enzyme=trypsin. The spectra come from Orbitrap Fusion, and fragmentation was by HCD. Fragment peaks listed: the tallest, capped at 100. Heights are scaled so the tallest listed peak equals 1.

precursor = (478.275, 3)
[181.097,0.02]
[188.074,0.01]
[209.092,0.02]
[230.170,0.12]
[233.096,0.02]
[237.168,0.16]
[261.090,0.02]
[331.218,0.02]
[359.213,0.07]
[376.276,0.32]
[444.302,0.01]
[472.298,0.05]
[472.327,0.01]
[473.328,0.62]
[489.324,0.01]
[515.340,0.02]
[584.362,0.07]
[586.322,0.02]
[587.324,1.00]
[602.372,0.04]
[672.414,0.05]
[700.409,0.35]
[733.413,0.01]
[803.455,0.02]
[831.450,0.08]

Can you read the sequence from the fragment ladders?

A precursor at m/z 478.275 with charge 3+ means a neutral mass of 1431.803 Da.

The y ions, taken from the C-terminus, build up from water plus a proton (19.018):
y1 376.276: +357.258 = K(+229.16)
y2 473.328: +97.052 = P
y3 602.372: +129.044 = E
y4 733.413: +131.041 = M
Remainder from the last y ion to MH+: 699.40 = a gap of unknown composition

With a proton (1.007) as the starting point, the b ladder from the N-terminus reads:
b1 359.213: +358.206 = E with the terminal +229.16
b2 472.298: +113.085 = L/I
b3 587.324: +115.026 = D
b4 700.409: +113.085 = L/I
b5 831.450: +131.041 = M
What remains between the final b ion and the whole peptide (MH+, less water)? 583.35 = a gap of unknown composition

For the matched peptide, [TMT6plex]-ELDIMEPK[TMT6plex], the calculated mass is 1431.805 Da. The mass differences alone cannot distinguish L from I.

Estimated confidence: confident
Matched peaks:
y1 376.276
y2 473.328
y2(2+) 237.168
y3 602.372
y4 733.413
b1 359.213
b2 472.298
b3 587.324
b4 700.409
b5 831.450
y3-H2O 584.362
a1 331.218
a2 444.302
a4 672.414
a5 803.455
internal ME-CO 233.096
internal ME 261.090
cleaved tag 230.170